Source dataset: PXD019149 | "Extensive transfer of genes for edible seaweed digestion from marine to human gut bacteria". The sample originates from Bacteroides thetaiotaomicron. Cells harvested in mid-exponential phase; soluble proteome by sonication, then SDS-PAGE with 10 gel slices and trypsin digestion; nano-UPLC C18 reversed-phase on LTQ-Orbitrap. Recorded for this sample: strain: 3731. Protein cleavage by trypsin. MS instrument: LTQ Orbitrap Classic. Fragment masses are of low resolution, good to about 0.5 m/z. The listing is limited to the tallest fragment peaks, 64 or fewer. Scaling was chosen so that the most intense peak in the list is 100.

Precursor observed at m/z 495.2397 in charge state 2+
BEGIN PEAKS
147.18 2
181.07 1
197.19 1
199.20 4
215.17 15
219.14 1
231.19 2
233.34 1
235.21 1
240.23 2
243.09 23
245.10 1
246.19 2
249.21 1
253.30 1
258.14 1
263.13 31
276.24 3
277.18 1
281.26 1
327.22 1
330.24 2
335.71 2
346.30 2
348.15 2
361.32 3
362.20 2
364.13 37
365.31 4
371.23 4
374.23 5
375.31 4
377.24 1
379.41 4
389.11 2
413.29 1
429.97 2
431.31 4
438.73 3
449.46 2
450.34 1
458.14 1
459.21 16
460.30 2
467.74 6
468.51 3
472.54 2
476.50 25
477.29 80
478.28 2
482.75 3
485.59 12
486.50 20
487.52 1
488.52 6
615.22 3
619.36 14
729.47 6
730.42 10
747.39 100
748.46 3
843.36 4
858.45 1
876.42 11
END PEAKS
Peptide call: IEQEDVEK
Est. probability: 0.90
Close rivals: none close
Modifications: none
Elemental formula: C41H68N10O18
Calculated mass: 988.4713 Da
Precursor mass error: -6.5 ppm
Intensity explained: 43%
Bonds covered: 6 of 7
Neutral mass: 988.465 Da
Order taken from the database: E4-D5
Annotation:
a2 215.17
b2 243.09
y2 276.24
b3 371.23
y6^2+ 374.23
y7^2+ 438.73
precursor-H2O^2+ 486.50
b5 615.22
y5 619.36
y6-H2O 729.47
y6-NH3 730.42
y6 747.39
y6 M+1 748.46
b7 843.36
y7 876.42